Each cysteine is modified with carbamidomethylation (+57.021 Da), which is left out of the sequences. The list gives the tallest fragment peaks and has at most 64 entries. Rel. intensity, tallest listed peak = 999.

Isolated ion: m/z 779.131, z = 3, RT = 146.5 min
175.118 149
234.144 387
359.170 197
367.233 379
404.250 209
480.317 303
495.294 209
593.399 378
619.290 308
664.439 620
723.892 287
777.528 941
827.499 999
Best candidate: IPLGVILAIPPFNYPVNLAVSK
Match confidence: very likely, 90%
Mods: none | Chemical formula: C114H183N25O27 | Intensity explained: 80% | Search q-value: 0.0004 | Observed mass: 2334.371 Da | Residues whose order the peaks leave open: I1-V5, L7-A8, I9-Y14, P15-L18, A19-V20, S21-K22
Marked peaks:
y2: 234.144
int. PFN: 359.170
int. PLGV: 367.233
y4: 404.250
b5: 480.317
int. PVNLA: 495.294
b6: 593.399
int. PPFNY: 619.290
b8: 777.528
y8: 827.499

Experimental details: The material is from Glycine max. Soybean seeds were inoculated with the rhizobacteria Rhizobium sp. SL42, Hydrogenophaga sp. SL48, or both, with or without Bradyrhizobium japonicum, and grown under optimal or 150 mM NaCl conditions. Leaf proteomes were compared between inoculated and control plants to study growth promotion and salt stress responses. Leaf protein extracted with a plant total protein kit after methanol/acetone washes, tryptic digestion, shotgun LC-MS/MS on Orbitrap, Mascot search against soybean RefSeq. Sample conditions: material: leaf; setting: growth chamber, vermiculite; time: 28 days after planting. Proteins were digested with trypsin. Instrument | Q Exactive HF.